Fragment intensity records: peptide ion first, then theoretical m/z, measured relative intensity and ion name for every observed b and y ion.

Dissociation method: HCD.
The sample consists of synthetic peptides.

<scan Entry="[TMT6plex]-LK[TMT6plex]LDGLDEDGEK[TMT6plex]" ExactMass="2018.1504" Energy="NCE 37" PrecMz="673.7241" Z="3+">
<mass_to_charge>343.2543 350.7597 376.2757 407.3018 464.8152 493.3260 505.3183 549.8680 562.3398 607.3815 671.9028 677.3668 700.5121 729.4162 757.9269 806.4093 813.5963 822.4482 838.9590 921.4363 928.6232 985.6447 1034.5204 1091.5417 1098.7288 1206.5687 1213.7556 1319.6528 1342.7982 1457.8252 1643.8893</mass_to_charge>
<intensity>0.08 0.09 0.22 0.06 1.00 0.18 0.05 0.10 0.53 0.53 0.10 0.15 0.04 0.32 0.06 0.23 0.01 0.07 0.07 0.14 0.09 0.03 0.03 0.31 0.02 0.06 0.04 0.04 0.02 0.04 0.01</intensity>
<annotation>"b(1)" "b(2)^2+" "y(1)" "b(3)^2+" "b(4)^2+" "b(5)^2+" "y(2)" "b(6)^2+" "y(3)" "b(7)^2+" "b(8)^2+" "y(4)" "b(2)" "b(9)^2+" "b(10)^2+" "y(5)" "b(3)" "b(11)^2+" "y(11)^2+" "y(6)" "b(4)" "b(5)" "y(7)" "y(8)" "b(6)" "y(9)" "b(7)" "y(10)" "b(8)" "b(9)" "b(11)"</annotation>
</scan>

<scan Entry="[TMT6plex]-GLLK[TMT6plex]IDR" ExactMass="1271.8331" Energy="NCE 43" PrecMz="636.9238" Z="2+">
<mass_to_charge>175.1190 287.1917 290.1459 400.2757 403.2299 435.8125 437.2896 492.3545 493.8316 513.3598 549.8680 760.4879 870.6177 873.5719 986.6560</mass_to_charge>
<intensity>1.00 0.24 0.05 0.33 0.05 0.14 0.01 0.06 0.01 0.22 0.41 0.04 0.07 0.03 0.01</intensity>
<annotation>"y(1)" "b(1)" "y(2)" "b(2)" "y(3)" "b(4)^2+" "y(5)^2+" "b(5)^2+" "y(6)^2+" "b(3)" "b(6)^2+" "y(4)" "b(4)" "y(5)" "y(6)"</annotation>
</scan>

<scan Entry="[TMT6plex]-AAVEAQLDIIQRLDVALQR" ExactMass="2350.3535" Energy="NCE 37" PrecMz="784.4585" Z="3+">
<mass_to_charge>175.1190 301.2073 303.1775 372.2444 416.2616 471.3128 485.7932 487.2987 549.8226 586.3671 600.3555 606.3646 662.9066 671.3926 701.3940 720.4201 769.4486 776.9621 799.4511 814.4781 825.9907 840.9914 876.5099 883.5042 912.5352 933.0383 941.0312 968.5569 970.5792 990.5655 1025.0989 1026.0840 1027.5621 1089.1282 1098.6378 1140.6462 1211.7219 1253.7302 1324.8059 1381.7888 1537.8900 1865.0693</mass_to_charge>
<intensity>0.73 0.37 0.10 0.46 0.07 0.41 0.03 0.15 0.05 0.93 0.77 0.04 1.00 0.50 0.18 0.05 0.10 0.03 0.46 0.24 0.03 0.03 0.21 0.68 0.11 0.19 0.09 0.28 0.02 0.09 0.08 0.21 0.70 0.12 0.45 0.11 0.01 0.04 0.03 0.03 0.04 0.03</intensity>
<annotation>"y(1)" "b(1)" "y(2)" "b(2)" "y(3)" "b(3)" "y(8)^2+" "y(4)" "y(9)^2+" "y(5)" "b(4)" "y(10)^2+" "y(11)^2+" "b(5)" "y(6)" "y(12)^2+" "b(12)^2+" "y(13)^2+" "b(6)" "y(7)" "b(13)^2+" "y(14)^2+" "y(15)^2+" "b(14)^2+" "b(7)" "b(15)^2+" "y(16)^2+" "b(16)^2+" "y(8)" "y(17)^2+" "b(17)^2+" "y(18)^2+" "b(8)" "b(18)^2+" "y(9)" "b(9)" "y(10)" "b(10)" "y(11)" "b(11)" "b(12)" "b(15)"</annotation>
</scan>

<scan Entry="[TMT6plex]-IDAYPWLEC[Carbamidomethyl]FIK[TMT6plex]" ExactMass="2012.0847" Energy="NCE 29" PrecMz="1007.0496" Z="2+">
<mass_to_charge>343.2543 376.2757 458.2812 489.3598 529.3184 636.4282 692.3817 796.4589 925.5015 975.5137 1088.5978 1321.7177 1484.7809 1555.8180 1637.8235 1670.8450</mass_to_charge>
<intensity>0.18 0.36 0.46 0.08 0.38 0.07 0.93 0.07 0.09 0.08 0.09 1.00 0.15 0.29 0.17 0.07</intensity>
<annotation>"b(1)" "y(1)" "b(2)" "y(2)" "b(3)" "y(3)" "b(4)" "y(4)" "y(5)" "b(6)" "b(7)" "y(8)" "y(9)" "y(10)" "b(11)" "y(11)"</annotation>
</scan>

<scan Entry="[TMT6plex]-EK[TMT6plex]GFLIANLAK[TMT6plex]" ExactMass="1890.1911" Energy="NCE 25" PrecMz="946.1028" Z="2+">
<mass_to_charge>359.2128 376.2757 447.3128 560.3969 666.4080 674.4398 716.4707 722.9500 745.4769 758.4686 767.0001 773.4922 858.5610 971.6451 1033.6447 1118.7135 1146.7288 1217.7659 1331.8087 1444.8928 1515.9299 1532.9928</mass_to_charge>
<intensity>0.17 0.85 0.44 0.25 0.08 0.33 0.32 0.17 0.42 0.32 1.00 0.09 0.28 0.18 0.29 0.10 0.53 0.24 0.18 0.31 0.49 0.16</intensity>
<annotation>"b(1)" "y(1)" "y(2)" "y(3)" "b(8)^2+" "y(4)" "b(2)" "b(9)^2+" "y(5)" "b(10)^2+" "y(10)^2+" "b(3)" "y(6)" "y(7)" "b(5)" "y(8)" "b(6)" "b(7)" "b(8)" "b(9)" "b(10)" "y(10)"</annotation>
</scan>

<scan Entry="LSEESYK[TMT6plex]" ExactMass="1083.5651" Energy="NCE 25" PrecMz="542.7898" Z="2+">
<mass_to_charge>201.1234 330.1660 376.2757 378.2105 442.7318 459.2086 486.2478 539.3391 546.2406 626.3711 709.3039 755.4137 884.4563 971.4883</mass_to_charge>
<intensity>0.20 0.12 1.00 0.06 0.14 0.28 0.13 0.67 0.06 0.96 0.06 0.55 0.15 0.12</intensity>
<annotation>"b(2)" "b(3)" "y(1)" "y(4)^2+" "y(5)^2+" "b(4)" "y(6)^2+" "y(2)" "b(5)" "y(3)" "b(6)" "y(4)" "y(5)" "y(6)"</annotation>
</scan>

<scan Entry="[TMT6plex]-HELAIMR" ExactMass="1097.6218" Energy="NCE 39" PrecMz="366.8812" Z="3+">
<mass_to_charge>175.1190 184.1182 248.6395 305.1815 306.1594 367.2291 419.2435 490.2806 496.2717 609.3558 680.3929</mass_to_charge>
<intensity>0.75 0.19 0.12 0.05 0.28 1.00 0.21 0.39 0.44 0.04 0.01</intensity>
<annotation>"y(1)" "b(1)^2+" "b(2)^2+" "b(3)^2+" "y(2)" "b(1)" "y(3)" "y(4)" "b(2)" "b(3)" "b(4)"</annotation>
</scan>

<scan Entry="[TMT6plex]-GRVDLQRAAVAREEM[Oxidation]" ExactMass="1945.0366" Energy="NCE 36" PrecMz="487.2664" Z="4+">
<mass_to_charge>166.0532 222.1500 329.1977 352.2155 385.7397 399.5735 432.5964 449.7690 456.2754 594.3375 645.3351 651.2767</mass_to_charge>
<intensity>0.08 0.17 1.00 0.21 0.12 0.04 0.08 0.79 0.17 0.04 0.08 0.08</intensity>
<annotation>"y(1)" "b(2)^2+" "b(4)^2+" "b(7)^3+" "b(5)^2+" "b(9)^3+" "b(10)^3+" "b(6)^2+" "b(11)^3+" "b(14)^3+" "y(11)^2+" "y(5)"</annotation>
</scan>

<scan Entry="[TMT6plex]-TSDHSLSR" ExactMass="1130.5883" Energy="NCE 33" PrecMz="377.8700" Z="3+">
<mass_to_charge>175.1190 262.1510 300.1666 335.6715 357.6801 375.2350 379.1875 418.2499 435.7296 462.2671 479.2456 533.2769 599.3260 714.3529</mass_to_charge>
<intensity>0.22 0.17 0.25 0.15 0.03 0.34 0.08 0.06 0.02 1.00 0.02 0.27 0.07 0.02</intensity>
<annotation>"y(1)" "y(2)" "y(5)^2+" "b(4)^2+" "y(6)^2+" "y(3)" "b(5)^2+" "b(2)" "b(6)^2+" "y(4)" "b(7)^2+" "b(3)" "y(5)" "y(6)"</annotation>
</scan>

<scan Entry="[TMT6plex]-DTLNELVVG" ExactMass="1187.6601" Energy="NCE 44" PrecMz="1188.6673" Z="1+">
<mass_to_charge>345.1971 446.2448 559.3289 673.3718 802.4144 915.4985</mass_to_charge>
<intensity>1.00 0.79 0.42 0.76 0.50 0.07</intensity>
<annotation>"b(1)" "b(2)" "b(3)" "b(4)" "b(5)" "b(6)"</annotation>
</scan>

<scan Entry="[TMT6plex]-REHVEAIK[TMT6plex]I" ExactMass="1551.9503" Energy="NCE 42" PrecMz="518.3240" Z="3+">
<mass_to_charge>132.1019 258.1606 326.6901 376.2242 386.2713 440.7455 476.2641 489.3598 515.3139 532.8062 602.4438 652.3728 673.4810 802.5236 880.4838 901.5920 951.5209 1038.6509 1064.6050</mass_to_charge>
<intensity>0.11 0.16 0.34 0.15 0.18 1.00 0.54 0.82 0.13 0.18 0.34 0.16 0.49 0.41 0.21 0.14 0.16 0.07 0.10</intensity>
<annotation>"y(1)" "b(2)^2+" "b(3)^2+" "b(4)^2+" "b(1)" "b(5)^2+" "b(6)^2+" "y(2)" "b(2)" "b(7)^2+" "y(3)" "b(3)" "y(4)" "y(5)" "b(5)" "y(6)" "b(6)" "y(7)" "b(7)"</annotation>
</scan>